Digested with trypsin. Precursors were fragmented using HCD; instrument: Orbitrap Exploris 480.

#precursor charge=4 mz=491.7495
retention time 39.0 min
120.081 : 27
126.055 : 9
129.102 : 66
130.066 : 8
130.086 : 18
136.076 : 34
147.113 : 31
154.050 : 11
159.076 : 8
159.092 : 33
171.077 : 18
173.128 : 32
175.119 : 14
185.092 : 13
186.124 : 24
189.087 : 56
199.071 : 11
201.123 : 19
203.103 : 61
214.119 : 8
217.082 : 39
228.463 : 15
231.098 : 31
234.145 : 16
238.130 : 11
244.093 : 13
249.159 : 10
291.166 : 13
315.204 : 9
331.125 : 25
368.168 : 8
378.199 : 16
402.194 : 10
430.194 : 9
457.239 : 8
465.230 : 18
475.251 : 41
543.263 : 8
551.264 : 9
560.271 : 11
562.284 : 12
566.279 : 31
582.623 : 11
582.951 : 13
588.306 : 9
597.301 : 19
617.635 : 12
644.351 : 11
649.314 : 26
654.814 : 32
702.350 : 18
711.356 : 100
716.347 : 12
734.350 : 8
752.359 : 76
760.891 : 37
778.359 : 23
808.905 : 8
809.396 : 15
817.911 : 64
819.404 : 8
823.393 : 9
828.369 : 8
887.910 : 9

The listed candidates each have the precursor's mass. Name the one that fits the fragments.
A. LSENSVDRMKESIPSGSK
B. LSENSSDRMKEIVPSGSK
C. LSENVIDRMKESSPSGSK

C; LSENVIDRMKESSPSGSK.

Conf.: almost certain
Explained peaks:
| m/z | ion |
|---|---|
| 147.11 | y1 |
| 234.15 | y2 |
| 291.17 | y3 |
| 378.20 | y4 |
| 475.25 | y5 |
| 238.13 | y5++ |
| 562.28 | y6 |
| 649.31 | y7 |
| 778.36 | y8 |
| 597.30 | y11++ |
| 654.81 | y12++ |
| 711.36 | y13++ |
| 760.89 | y14++ |
| 817.91 | y15++ |
| 617.64 | y17+++ |
| 201.12 | b2 |
| 129.10 | y1-H2O |
| 130.09 | y1-NH3 |
| 457.24 | y5-H2O |
| 702.35 | y13-H2O++ |
| 808.91 | y15-H2O++ |
| 809.40 | y15-NH3++ |
| 173.13 | a2 |
| 185.09 | int SP |
| 186.12 | int NV-CO |
| 189.09 | int SE-CO |
| 199.07 | int SE-H2O |
| 214.12 | int NV |
| 217.08 | int SE |
| 244.09 | int EN |
| 331.13 | int SEN |
| 430.19 | int SENV |